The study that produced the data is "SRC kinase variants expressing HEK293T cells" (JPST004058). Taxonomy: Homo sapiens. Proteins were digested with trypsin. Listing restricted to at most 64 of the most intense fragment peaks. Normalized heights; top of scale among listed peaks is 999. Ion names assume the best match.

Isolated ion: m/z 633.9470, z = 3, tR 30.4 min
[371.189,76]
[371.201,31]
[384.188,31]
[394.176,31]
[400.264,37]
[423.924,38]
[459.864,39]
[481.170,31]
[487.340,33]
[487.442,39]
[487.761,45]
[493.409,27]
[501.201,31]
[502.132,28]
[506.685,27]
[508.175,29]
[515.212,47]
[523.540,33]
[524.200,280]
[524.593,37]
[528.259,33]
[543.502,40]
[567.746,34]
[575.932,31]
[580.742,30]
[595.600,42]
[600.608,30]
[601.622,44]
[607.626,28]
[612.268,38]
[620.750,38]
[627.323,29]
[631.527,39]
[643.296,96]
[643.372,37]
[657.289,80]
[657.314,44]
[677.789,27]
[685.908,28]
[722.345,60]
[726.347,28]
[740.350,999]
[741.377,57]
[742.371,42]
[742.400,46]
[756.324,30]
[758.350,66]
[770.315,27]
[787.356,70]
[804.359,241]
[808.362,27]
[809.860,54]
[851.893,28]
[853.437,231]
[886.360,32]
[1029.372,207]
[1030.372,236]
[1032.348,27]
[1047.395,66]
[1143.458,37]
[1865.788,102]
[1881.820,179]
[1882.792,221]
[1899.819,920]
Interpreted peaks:
b6-NH3 2+ 394.18
y3 400.26
b7 2+ 524.20
b4 528.26
b8 2+ 580.74
b9-NH3 2+ 620.75
y4 643.30
b5 657.29
y9-H2O 2+ 677.79
y5 740.35
b6 804.36
y6 853.44
b7-H2O 1029.37
b7-NH3 1030.37
b7 1047.40
b8-NH3 1143.46
prec 1899.82
Candidates, best first:
1. QRDQEFY(ph)IPY(ph)RPK, near certain, 99%
Modifications: phosphorylation on Y7 and phosphorylation on Y10 | Chemical formula: C80H120N22O28P2 | Mass error: +3.9 ppm | Share of listed intensity explained: 62% | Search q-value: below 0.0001 | Protein: ATP-dependent RNA helicase DDX54 (DDX54, Q8TDD1) | Residues: 675-687 | Taxon: Homo sapiens | Order not fixed by the main ion series: Q1-Q4, R11-K13